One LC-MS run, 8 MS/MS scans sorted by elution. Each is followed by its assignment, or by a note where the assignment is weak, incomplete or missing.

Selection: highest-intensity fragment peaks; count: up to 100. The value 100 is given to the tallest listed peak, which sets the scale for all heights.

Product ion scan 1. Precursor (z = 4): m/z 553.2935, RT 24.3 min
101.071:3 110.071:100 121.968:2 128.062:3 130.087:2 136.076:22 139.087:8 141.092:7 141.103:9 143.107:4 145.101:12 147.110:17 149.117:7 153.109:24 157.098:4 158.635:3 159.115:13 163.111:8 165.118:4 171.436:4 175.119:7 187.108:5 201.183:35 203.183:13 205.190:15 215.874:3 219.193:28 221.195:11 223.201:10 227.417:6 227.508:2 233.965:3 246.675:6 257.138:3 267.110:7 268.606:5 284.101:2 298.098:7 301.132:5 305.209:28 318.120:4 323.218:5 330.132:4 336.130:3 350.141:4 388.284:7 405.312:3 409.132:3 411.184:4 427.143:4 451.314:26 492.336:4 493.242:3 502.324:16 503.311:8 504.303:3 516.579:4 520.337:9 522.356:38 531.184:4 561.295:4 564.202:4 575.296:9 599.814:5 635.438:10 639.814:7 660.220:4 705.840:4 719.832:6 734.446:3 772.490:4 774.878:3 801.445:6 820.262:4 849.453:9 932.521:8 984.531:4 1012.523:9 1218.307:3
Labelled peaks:
ion	m/z
y1	451.314
y2	522.356
y3	635.438
y4	772.490
y5	932.521
y7++	599.814
b2	520.337
b4	734.446
b5	849.453
b6	1012.523
b7++	575.296
b8++	639.814
b9++	719.832
b2-H2O	502.324
b2-NH3	503.311
a1	405.312
a2	492.336
a6	984.531
internal SV	187.108
internal HE	267.110
internal DDYH	531.184
imm. H	110.071
imm. Y	136.076
intact tag	305.209
Proposed peptide: [iTRAQ8plex]-KSVDDYHEC[Carbamidomethyl]HLAK[iTRAQ8plex]
Match confidence: 0.70
Other possibilities: K[iTRAQ8plex]SVDDYHEC[Carbamidomethyl]HLAK[iTRAQ8plex], probability 0.30

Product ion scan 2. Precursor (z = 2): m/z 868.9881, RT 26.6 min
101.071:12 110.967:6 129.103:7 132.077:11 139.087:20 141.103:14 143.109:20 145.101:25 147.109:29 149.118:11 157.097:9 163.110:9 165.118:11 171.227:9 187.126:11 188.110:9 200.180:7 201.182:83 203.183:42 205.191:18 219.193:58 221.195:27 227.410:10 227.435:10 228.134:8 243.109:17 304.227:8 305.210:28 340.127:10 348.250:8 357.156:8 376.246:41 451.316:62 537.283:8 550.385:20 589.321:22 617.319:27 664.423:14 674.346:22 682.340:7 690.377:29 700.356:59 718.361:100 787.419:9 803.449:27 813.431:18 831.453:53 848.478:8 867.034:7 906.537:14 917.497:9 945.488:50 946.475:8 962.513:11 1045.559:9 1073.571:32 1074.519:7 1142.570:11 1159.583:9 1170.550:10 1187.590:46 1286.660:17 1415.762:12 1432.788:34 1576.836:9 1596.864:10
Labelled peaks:
ion	m/z
y1	451.316
y2	550.385
y3	664.423
y5	906.537
b1	376.246
b4	617.319
b5	718.361
b6	831.453
b7	945.488
b8	1073.571
b9	1187.590
b10	1286.660
b5-H2O	700.356
b6-H2O	813.431
b9-NH3	1170.550
a1	348.250
a4	589.321
a6	803.449
a7	917.497
a8	1045.559
internal IN	228.134
internal NQ	243.109
imm. Q	101.071
intact tag	305.210
Proposed peptide: [iTRAQ8plex]-ADGS[Dehydrated]TINQNVK[iTRAQ8plex]
Match confidence: 0.40
Other possibilities: [iTRAQ8plex]-AD[Dehydrated]GSTINQNVK[iTRAQ8plex], probability 0.35; [iTRAQ8plex]-ADGST[Dehydrated]INQNVK[iTRAQ8plex], probability 0.15

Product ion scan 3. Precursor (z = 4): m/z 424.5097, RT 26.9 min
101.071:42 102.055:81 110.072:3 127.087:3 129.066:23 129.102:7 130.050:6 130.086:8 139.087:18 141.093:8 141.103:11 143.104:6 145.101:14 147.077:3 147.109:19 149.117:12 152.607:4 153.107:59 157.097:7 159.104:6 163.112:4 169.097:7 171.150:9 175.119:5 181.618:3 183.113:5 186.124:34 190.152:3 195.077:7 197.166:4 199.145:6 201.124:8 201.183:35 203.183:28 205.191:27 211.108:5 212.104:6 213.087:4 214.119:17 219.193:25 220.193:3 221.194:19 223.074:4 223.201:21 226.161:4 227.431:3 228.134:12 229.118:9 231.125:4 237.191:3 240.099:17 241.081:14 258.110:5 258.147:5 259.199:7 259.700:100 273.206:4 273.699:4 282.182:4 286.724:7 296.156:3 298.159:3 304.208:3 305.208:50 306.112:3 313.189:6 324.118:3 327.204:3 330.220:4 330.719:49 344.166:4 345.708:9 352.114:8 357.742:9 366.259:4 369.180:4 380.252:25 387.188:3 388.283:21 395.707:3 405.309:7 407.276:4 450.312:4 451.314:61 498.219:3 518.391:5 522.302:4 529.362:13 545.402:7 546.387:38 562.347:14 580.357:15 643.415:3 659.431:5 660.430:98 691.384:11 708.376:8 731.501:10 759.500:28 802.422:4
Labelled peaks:
ion	m/z
y1	451.314
y1++	226.161
y2	580.357
b2	546.387
b2++	273.699
b3	660.430
b3++	330.719
b4	759.500
b4++	380.252
y2-H2O	562.347
y3-NH3	691.384
y3-H2O++	345.708
b2-NH3	529.362
a1	405.309
a2	518.391
a4	731.501
imm. Q	101.071
imm. E	102.055
intact tag	305.208
Proposed peptide: K[iTRAQ8plex]LNVVEQEK[iTRAQ8plex]
Match confidence: 0.60

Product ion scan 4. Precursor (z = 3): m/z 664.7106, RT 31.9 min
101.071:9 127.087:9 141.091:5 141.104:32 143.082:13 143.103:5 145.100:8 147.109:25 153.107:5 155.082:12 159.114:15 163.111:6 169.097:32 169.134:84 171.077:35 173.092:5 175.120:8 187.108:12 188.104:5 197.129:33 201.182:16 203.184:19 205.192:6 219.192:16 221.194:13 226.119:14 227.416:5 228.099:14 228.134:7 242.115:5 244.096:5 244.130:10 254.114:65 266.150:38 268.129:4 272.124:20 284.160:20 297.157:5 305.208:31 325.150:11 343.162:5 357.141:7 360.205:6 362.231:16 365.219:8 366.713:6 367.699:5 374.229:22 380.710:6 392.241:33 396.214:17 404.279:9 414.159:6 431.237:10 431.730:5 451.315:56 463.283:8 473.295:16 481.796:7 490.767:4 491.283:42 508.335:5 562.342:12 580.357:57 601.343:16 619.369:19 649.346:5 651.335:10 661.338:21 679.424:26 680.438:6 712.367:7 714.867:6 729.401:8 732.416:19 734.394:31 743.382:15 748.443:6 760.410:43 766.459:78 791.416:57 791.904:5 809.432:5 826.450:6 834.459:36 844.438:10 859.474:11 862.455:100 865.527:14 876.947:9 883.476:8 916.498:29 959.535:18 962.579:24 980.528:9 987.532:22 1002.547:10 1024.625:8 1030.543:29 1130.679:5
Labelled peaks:
ion	m/z
y1	451.315
y2	580.357
y3	679.424
y4	766.459
y5	865.527
y6	962.579
y6++	481.796
y8	1130.679
b1	392.241
b3	619.369
b4	734.394
b5	791.416
b6	862.455
b8	1030.543
y2-H2O	562.342
y4-H2O	748.443
b2-H2O	473.295
b6-H2O	844.438
a6	834.459
a8	1002.547
internal GAP	226.119
internal PAP	266.150
internal PVS	284.160
internal GAPA	297.157
internal VQN[Deamidated]	343.162
internal PAPV	365.219
imm. Q	101.071
Proposed peptide: [iTRAQ8plex]-SVQN[Deamidated]GAPAPVSVEK[iTRAQ8plex]
Match confidence: 0.99

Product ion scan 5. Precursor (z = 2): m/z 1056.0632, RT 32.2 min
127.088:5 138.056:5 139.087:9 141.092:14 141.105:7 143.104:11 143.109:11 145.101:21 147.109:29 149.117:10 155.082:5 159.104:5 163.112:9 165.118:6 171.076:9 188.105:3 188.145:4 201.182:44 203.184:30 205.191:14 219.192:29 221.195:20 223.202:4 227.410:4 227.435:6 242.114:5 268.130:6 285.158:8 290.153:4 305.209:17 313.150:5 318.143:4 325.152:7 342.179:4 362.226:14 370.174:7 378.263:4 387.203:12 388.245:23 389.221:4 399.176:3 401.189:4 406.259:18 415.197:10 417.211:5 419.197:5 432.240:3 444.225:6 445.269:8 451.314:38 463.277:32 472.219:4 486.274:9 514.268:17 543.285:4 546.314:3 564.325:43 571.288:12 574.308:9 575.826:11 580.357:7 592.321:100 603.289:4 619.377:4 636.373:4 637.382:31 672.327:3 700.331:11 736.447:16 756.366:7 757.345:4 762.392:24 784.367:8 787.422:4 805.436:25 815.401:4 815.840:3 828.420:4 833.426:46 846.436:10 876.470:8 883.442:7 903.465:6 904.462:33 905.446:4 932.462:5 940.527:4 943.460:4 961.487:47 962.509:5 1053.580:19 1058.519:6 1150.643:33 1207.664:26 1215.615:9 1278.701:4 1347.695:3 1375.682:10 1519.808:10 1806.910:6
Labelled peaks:
ion	m/z
y1	451.314
y2	580.357
y3	637.382
y4	736.447
y6	940.527
y7	1053.580
y8	1150.643
y8++	575.826
y9	1207.664
y10	1278.701
y13	1519.808
b1	406.259
b2	463.277
b3	592.321
b5	762.392
b6	833.426
b7	904.462
b8	961.487
b12	1375.682
y3-H2O	619.377
b2-H2O	445.269
b3-H2O	574.308
b8-H2O	943.460
a1	378.263
a3	564.325
a6	805.436
a7	876.470
internal GP-CO	127.088
internal GP	155.082
internal P[Oxidation]G	171.076
internal P[Oxidation]GA	242.114
internal GPP[Oxidation]	268.130
internal P[Oxidation]GAA	313.150
internal P[Oxidation]GF	318.143
internal GPP[Oxidation]G	325.152
internal PP[Oxidation]GF	415.197
internal P[Oxidation]GFV	417.211
internal PP[Oxidation]GFV	514.268
internal PP[Oxidation]GFVG	571.288
Proposed peptide: [iTRAQ8plex]-TGEP[Oxidation]GAAGPP[Oxidation]GFVGEK[iTRAQ8plex]
Match confidence: 0.75

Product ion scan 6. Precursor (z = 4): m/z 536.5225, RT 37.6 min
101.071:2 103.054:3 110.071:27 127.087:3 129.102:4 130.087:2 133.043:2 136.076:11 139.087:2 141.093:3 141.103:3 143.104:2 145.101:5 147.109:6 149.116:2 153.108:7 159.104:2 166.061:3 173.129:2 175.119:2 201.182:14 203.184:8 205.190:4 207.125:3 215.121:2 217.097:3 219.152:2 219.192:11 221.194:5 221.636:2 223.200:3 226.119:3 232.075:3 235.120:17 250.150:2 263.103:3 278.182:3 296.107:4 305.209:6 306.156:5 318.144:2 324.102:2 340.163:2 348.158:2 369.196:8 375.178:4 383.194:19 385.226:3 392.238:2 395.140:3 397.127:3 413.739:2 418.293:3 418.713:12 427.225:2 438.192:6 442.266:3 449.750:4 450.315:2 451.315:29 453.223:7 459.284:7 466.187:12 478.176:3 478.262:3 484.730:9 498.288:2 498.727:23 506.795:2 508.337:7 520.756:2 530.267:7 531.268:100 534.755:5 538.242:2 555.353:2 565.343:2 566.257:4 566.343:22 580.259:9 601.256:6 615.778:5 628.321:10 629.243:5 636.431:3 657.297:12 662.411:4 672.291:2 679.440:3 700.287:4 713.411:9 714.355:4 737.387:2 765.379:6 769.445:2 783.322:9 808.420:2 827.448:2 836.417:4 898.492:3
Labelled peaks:
ion	m/z
y1	451.315
y2	566.343
y3	713.411
b2	531.268
b3	628.321
b4	765.379
b4++	383.194
b5	836.417
b5++	418.713
b6++	498.727
b7++	580.259
b8++	615.778
b9-H2O++	657.297
a4	737.387
a5	808.420
internal PH-CO	207.125
internal AC[Carbamidomethyl]	232.075
internal PH	235.120
internal FD	263.103
internal C[Carbamidomethyl]Y-CO	296.107
internal PHA	306.156
internal C[Carbamidomethyl]Y	324.102
internal AC[Carbamidomethyl]Y	395.140
internal PHAC[Carbamidomethyl]	466.187
internal PHAC[Carbamidomethyl]Y	629.243
internal PHAC[Carbamidomethyl]YA	700.287
imm. H	110.071
imm. C(cam)	133.043
imm. Y	136.076
intact tag	305.209
Proposed peptide: [iTRAQ8plex]-ED[Dehydrated]PHAC[Carbamidomethyl]YATVFDK[iTRAQ8plex]
Match confidence: 0.60
Other possibilities: [iTRAQ8plex]-E[Dehydrated]DPHAC[Carbamidomethyl]YATVFDK[iTRAQ8plex], probability 0.30

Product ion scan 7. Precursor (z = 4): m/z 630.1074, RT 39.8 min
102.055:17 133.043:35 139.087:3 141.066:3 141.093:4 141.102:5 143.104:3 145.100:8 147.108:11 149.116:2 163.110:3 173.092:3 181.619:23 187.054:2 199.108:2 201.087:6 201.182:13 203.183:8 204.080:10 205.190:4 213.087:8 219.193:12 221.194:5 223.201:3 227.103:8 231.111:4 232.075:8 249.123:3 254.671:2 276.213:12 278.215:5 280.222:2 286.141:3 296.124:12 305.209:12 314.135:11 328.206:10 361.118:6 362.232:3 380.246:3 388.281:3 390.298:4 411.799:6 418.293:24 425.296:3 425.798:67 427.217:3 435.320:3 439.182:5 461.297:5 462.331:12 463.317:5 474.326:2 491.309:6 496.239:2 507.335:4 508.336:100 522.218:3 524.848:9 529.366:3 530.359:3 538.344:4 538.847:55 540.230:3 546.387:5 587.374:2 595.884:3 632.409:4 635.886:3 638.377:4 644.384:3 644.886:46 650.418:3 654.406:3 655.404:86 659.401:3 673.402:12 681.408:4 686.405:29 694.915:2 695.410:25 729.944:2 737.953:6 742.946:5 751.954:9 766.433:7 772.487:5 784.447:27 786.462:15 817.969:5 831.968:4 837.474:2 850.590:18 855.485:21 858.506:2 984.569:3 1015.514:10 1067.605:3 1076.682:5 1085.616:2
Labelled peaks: none made
Proposed peptide: not identified

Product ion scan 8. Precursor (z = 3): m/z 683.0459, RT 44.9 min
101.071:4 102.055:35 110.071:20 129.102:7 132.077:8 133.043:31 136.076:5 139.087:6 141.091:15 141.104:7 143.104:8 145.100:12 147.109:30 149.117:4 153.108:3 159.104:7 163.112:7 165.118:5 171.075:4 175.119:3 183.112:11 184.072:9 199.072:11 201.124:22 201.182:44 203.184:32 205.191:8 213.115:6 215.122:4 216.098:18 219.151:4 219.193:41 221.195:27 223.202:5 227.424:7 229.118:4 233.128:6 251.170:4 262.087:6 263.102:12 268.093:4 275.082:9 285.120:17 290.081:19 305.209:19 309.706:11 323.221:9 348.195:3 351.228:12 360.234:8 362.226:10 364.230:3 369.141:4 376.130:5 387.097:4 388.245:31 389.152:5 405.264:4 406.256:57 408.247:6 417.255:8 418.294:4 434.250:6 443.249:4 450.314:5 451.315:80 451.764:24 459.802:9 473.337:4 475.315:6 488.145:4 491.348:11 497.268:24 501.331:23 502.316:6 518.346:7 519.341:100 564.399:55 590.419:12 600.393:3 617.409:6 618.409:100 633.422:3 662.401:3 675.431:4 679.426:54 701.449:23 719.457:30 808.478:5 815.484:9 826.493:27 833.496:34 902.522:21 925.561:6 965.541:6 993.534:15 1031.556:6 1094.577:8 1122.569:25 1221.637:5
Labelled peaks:
ion	m/z
y1	451.315
y2	564.399
y3	679.426
y4	826.493
y5	925.561
b1	406.256
b2	519.341
b3	618.409
b4	719.457
b5	833.496
b6	993.534
b7	1122.569
b8	1221.637
y3-NH3	662.401
y4-H2O	808.478
b2-H2O	501.331
b3-H2O	600.393
b4-H2O	701.449
b5-H2O	815.484
a2	491.348
a3	590.419
a7	1094.577
internal VT-H2O	183.112
internal VT	201.124
internal TN	216.098
internal EV	229.118
internal FN[Deamidated]	263.102
internal C[Carbamidomethyl]E	290.081
imm. E	102.055
imm. C(cam)	133.043
intact tag	305.209
Proposed peptide: [iTRAQ8plex]-TIVTNC[Carbamidomethyl]EVFN[Deamidated]LK[iTRAQ8plex]
Match confidence: 0.99

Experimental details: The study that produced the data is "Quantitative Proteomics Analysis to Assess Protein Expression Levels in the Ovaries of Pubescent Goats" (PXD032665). Sample species: Capra hircus. Recorded for this sample: strain: Anhui white goat; material: ovary; itraq mix: prepubertal and pubertal ovaries. Cleaved with trypsin. Spectrometer: Q Exactive HF.